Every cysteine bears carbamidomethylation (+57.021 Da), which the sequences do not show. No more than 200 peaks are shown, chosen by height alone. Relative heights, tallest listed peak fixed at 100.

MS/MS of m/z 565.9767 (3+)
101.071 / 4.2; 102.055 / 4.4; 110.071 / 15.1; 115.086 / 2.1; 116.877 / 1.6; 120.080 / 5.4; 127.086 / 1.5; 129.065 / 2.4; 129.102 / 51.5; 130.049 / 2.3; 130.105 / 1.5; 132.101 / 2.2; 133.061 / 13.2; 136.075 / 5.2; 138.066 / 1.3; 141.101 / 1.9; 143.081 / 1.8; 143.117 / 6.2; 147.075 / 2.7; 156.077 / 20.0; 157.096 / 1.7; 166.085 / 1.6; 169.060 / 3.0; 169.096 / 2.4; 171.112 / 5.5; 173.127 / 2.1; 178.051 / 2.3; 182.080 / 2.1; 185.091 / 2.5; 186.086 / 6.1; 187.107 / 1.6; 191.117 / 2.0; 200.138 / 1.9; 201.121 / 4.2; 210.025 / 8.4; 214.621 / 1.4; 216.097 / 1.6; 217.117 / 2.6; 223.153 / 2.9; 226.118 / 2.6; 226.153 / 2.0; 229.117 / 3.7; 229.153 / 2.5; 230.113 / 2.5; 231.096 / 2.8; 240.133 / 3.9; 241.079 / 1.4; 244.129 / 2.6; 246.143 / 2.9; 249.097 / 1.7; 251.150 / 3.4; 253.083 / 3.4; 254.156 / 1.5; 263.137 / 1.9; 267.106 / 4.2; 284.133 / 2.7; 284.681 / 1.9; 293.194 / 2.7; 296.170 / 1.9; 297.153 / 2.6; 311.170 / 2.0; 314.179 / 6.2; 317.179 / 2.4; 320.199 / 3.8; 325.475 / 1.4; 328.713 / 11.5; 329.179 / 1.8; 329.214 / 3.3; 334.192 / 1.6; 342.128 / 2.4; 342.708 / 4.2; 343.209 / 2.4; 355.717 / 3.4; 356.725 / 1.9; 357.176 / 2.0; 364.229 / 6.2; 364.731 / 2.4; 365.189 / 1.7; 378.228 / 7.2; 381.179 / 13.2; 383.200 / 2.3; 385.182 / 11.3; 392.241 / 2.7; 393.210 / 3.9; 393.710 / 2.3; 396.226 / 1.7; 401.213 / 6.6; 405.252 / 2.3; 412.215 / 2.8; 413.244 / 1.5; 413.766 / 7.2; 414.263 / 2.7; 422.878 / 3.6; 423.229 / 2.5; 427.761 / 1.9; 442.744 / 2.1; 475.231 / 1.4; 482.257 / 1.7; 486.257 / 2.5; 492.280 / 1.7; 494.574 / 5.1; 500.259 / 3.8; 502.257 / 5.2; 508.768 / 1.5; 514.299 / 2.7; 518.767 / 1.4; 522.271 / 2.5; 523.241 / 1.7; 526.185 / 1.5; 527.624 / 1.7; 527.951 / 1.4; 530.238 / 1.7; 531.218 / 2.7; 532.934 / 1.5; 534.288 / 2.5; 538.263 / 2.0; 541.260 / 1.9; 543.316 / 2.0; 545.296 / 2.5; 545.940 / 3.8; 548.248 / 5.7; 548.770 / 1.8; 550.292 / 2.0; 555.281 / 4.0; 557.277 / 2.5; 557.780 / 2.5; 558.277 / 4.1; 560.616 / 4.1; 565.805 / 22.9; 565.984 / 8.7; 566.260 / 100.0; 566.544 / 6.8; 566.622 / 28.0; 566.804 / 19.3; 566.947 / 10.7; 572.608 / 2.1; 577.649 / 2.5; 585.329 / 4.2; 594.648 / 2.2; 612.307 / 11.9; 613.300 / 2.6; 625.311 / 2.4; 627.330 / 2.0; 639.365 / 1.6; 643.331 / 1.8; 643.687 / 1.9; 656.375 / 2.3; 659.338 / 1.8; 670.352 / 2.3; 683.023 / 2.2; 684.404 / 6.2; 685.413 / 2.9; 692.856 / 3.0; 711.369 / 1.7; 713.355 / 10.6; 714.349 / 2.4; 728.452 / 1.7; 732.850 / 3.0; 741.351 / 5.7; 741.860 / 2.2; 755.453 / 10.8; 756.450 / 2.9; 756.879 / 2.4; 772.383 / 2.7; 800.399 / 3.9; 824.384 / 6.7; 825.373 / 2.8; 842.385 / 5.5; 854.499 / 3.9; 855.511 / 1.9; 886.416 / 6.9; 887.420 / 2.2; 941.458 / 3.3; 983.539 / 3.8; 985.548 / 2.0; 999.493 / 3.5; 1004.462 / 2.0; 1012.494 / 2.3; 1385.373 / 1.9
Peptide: RKTQVAAVETGGITQH
Posterior probability: 99%
Chemical formula: C71H122N24O24; Theoretical neutral mass: 1694.9064 Da; Precursor error: +1.1 ppm; Matched intensity: 21%; Bond coverage: 10 of 15; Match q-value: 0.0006; Source protein: Translation initiation factor IF-2, mitochondrial (MTIF2, P46199); Protein positions: 201-216; Species: Homo sapiens; Order not shown by the fragments: R1-Q4, V5-A6, G12-I13
Peaks accounted for: immonium Q = 101.071, immonium E = 102.055, immonium H = 110.071, y_1-H2O = 138.066, y_1 = 156.077, int TGG = 216.097, y_2-NH3 = 267.106, y_2 = 284.133, int TQV-H2O = 311.170, int TQV = 329.179, b_6-NH3++ = 334.192, b_6++ = 342.708, b_6++ isotope = 343.209, y_7++ = 357.176, b_7++ = 378.228, y_3 = 385.182, b_8++ = 427.761, b_9++ = 492.280, b_4 = 514.299, b_10-NH3++ = 534.288, y_5-NH3 = 538.263, y_5 = 555.281, y_6 = 612.307, b_13++ = 656.375, b_6 = 684.404, b_6 isotope = 685.413, y_7 = 713.355, b_7 = 755.453, b_7 isotope = 756.450, y_8-H2O = 824.384, y_8-NH3 = 825.373, y_8 = 842.385, b_8 = 854.499, y_9 = 941.458, b_9 = 983.539, y_10 = 1012.494

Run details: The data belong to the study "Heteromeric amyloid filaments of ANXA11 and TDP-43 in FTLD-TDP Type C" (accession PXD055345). Source organism: Homo sapiens. Conditions of this sample: material: prefrontal cortex, sarkosyl-insoluble filament extract; clinical group: FTLD-TDP type C; extract: sarkosyl-insoluble, chymotrypsin digest; fraction: 2. The proteins had been digested by chymotrypsin. Note that the data were acquired on Q Exactive Plus with HCD fragmentation.